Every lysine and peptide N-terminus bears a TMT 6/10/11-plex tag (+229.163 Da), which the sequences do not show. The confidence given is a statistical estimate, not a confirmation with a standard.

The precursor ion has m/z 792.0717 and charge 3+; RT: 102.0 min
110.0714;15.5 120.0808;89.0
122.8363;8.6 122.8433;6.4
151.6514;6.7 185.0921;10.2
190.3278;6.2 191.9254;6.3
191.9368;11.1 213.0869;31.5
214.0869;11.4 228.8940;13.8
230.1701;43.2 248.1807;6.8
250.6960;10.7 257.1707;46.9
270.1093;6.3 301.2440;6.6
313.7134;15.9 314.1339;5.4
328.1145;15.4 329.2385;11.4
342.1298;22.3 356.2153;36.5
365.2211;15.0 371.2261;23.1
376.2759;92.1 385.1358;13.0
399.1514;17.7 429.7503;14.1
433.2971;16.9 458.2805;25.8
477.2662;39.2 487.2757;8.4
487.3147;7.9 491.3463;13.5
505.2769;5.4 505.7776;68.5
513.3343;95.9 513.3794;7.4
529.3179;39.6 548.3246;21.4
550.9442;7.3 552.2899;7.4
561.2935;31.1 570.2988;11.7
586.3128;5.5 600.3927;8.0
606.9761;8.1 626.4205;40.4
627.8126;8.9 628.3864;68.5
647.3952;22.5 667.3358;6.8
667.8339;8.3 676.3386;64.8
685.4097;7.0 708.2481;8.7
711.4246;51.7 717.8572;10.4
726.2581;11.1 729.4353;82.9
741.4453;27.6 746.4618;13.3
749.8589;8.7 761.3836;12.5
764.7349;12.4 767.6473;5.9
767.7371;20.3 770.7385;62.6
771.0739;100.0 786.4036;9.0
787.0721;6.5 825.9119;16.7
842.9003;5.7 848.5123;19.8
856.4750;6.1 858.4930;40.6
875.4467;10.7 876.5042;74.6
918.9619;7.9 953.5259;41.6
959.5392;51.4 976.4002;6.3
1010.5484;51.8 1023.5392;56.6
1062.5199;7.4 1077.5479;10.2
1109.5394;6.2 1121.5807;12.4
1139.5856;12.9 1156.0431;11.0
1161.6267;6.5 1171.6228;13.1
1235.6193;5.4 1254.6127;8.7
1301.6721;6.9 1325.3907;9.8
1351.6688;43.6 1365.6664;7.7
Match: VEAVTFM(ox)PDEGPDDLHK
Estimated probability: 0.99
Modified residues: oxidation on M7
Theoretical neutral mass: 2373.1928 Da
Share of listed intensity explained: 78%
Bond coverage: 16 of 16
Residues whose order the peaks leave open: none
Explained peaks: 110.0714 is H immonium, 120.0808 is F immonium, 185.0921 is int PD-CO, 213.0869 is int PD, 230.1701 is whole tag, 257.1707 is y2^2, 270.1093 is int GPD, 301.2440 is a1, 313.7134 is y3^2, 328.1145 is int PDD, 329.2385 is b1, 342.1298 is int PDE, 371.2261 is y4^2, 376.2759 is y1, 385.1358 is int GPDD, 399.1514 is int PDEG, 458.2805 is b2, 477.2662 is y6^2, 505.7776 is y7^2, 513.3343 is y2, 529.3179 is b3, 561.2935 is y8-H2O^2, 570.2988 is y8^2, 600.3927 is a4, 626.4205 is y3, 627.8126 is y9^2, 628.3864 is b4, 667.3358 is y10-H2O^2, 667.8339 is y10-H2O^2 iso1, 676.3386 is y10^2, 711.4246 is b5-H2O, 717.8572 is y11-CH4SO^2, 729.4353 is b5, 741.4453 is y4, 749.8589 is y11^2, 770.7385 is precursor-CH4SO^3, 771.0739 is precursor-CH4SO^3 iso1, 786.4036 is precursor-NH3^3, 848.5123 is a6, 856.4750 is y5, 858.4930 is b6-H2O, 876.5042 is b6, 953.5259 is y6, 959.5392 is b7-CH4SO, 1010.5484 is y7, 1023.5392 is b7, 1121.5807 is y8-H2O, 1139.5856 is y8, 1171.6228 is b9-CH4SO, 1235.6193 is b9, 1254.6127 is y9, 1351.6688 is y10

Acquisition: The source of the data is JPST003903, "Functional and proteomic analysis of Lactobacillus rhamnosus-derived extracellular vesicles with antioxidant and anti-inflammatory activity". This one is from Lacticaseibacillus rhamnosus. Recorded for this sample: strain: BS-Pro-8 (KCTC 15876BP); material: bacterial vesicles (extracellular vesicles and cell-derived vesicles, pooled); method: TMT 6-plex, nano-LC C18, Orbitrap Exploris 480; tmt channels: extracellular vesicles and cell-derived vesicles. enzyme=trypsin. Note that fragmentation was by HCD.